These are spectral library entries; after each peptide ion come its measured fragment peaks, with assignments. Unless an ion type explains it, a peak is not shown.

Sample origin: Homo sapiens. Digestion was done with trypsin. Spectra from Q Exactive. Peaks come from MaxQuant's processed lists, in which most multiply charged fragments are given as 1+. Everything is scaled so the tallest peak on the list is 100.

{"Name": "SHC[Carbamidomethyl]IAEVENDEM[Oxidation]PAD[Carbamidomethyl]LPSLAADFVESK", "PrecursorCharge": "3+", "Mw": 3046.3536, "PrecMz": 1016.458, "peakList": {"225.0979": [11, "b2"], "229.1178": [2, "EV internal"], "234.1447": [7, "y2"], "244.0919": [2, "EN internal"], "245.0755": [2, "DE internal"], "277.0855": [4, "EM[Oxidation] internal"], "280.1655": [2, "LPS-H2O internal"], "298.1755": [4, "LPS internal"], "341.1055": [3, "END-H2O internal"], "341.1448": [41, "PAD[Carbamidomethyl] internal"], "345.1751": [3, "y3-H2O"], "359.1189": [5, "END internal"], "363.1855": [6, "y3"], "374.0992": [1, "DEM[Oxidation]-H2O internal"], "385.1274": [7, "b3"], "392.1118": [2, "DEM[Oxidation] internal"], "405.1784": [1, "AADF internal"], "454.2281": [9, "PAD[Carbamidomethyl]L internal"], "462.2571": [2, "y4"], "474.2002": [2, "C[Carbamidomethyl]IAE internal"], "498.2095": [8, "b4"], "506.1573": [2, "NDEM[Oxidation] internal"], "555.2783": [7, "PSLAAD internal"], "569.2520": [8, "b5"], "578.2418": [2, "b10++"], "609.3232": [10, "y5"], "698.2908": [17, "b6"], "716.2753": [2, "b12++"], "724.3563": [6, "y6"], "795.3907": [11, "y7"], "797.3566": [22, "b7"], "808.9100": [6, "y15++"], "866.4250": [20, "y8"], "886.3466": [1, "b15++"], "926.3915": [10, "b8"], "979.5085": [5, "y9"], "995.4499": [2, "y18-H2O++"], "1040.4459": [2, "b9"], "1066.5463": [5, "y10"], "1155.4808": [7, "b10"], "1163.5938": [100, "y11"], "1276.6743": [8, "y12"], "1284.5018": [8, "b11"], "1367.5532": [3, "b12-CH4SO"], "1414.5225": [2, "b12-NH3"], "1431.5455": [23, "b12"], "1448.7239": [11, "y13"], "1519.7574": [1, "y14"], "1616.8088": [24, "y15"], "1884.7576": [2, "b16"]}}
Confidence in the match: 0.90